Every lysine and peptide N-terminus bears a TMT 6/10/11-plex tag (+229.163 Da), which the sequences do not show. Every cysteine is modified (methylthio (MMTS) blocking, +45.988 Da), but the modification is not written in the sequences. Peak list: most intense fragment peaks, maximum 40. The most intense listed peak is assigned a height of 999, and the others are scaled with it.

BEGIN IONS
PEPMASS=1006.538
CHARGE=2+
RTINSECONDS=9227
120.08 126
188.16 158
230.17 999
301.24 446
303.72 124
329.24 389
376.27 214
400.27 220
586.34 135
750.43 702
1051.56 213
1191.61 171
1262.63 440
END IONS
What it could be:
1. VAEGVFETEAPGGYK [confident, 99%]
Calculated mass: 2011.0668 Da; Intensity explained: 94%; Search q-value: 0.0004; Observed mass: 2011.061 Da
Fragment annotation: {"230.17": "tag ion", "750.43": "y5", "301.24": "a1", "1262.63": "b10", "329.24": "b1", "400.27": "b2", "376.27": "y1", "1051.56": "y8", "1191.61": "b9", "586.34": "b4", "120.08": "immonium F"}

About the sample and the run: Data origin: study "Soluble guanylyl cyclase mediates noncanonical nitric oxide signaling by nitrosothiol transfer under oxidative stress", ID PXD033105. Organisms in this study: Mus musculus and Rattus norvegicus. Digested with trypsin. The data come from Q Exactive HF.